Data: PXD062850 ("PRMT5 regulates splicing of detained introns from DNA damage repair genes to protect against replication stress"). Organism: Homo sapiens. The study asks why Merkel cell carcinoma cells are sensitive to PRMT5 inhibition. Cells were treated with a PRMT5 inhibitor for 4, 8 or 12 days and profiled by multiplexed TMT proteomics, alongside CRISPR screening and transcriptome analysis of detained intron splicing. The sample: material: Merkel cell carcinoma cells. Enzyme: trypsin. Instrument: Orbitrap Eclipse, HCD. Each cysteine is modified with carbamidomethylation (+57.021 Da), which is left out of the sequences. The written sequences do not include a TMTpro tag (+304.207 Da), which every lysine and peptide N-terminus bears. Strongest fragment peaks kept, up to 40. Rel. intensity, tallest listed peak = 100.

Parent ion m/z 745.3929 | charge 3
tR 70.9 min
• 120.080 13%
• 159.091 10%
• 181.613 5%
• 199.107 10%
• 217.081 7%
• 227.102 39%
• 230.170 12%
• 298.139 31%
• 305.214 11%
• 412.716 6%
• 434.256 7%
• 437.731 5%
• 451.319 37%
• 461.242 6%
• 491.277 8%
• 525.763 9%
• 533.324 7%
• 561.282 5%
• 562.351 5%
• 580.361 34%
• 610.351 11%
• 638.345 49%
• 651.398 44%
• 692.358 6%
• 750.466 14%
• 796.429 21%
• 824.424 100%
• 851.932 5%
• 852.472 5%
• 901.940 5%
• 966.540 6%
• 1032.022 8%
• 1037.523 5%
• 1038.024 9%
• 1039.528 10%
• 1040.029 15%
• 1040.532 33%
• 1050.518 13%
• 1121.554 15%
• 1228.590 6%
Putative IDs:
* EGFWPEAFSEVAEK: very high, 99%
Modified residues: only the fixed ones | Chemical formula: C92[13C]14H154N18[15N]4O30 | Theoretical neutral mass: 2233.1552 Da | Explained intensity: 75% | Bond coverage: 11 of 13 | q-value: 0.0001 | Taxon: Homo sapiens
What each peak is: y1 451.319 | y2 580.361 | y3 651.398 | y4 750.466 | y6 966.540 | b1 434.256 | b2 491.277 | b3 638.345 | b4 824.424 | b6 1050.518 | b7 1121.554 | y2-H2O 562.351 | a3 610.351 | a4 796.429 | internal PE-CO 199.107 | internal SE 217.081 | internal PE 227.102 | internal PEA 298.139 | imm(F) 120.080 | imm(W) 159.091 | whole tag 305.214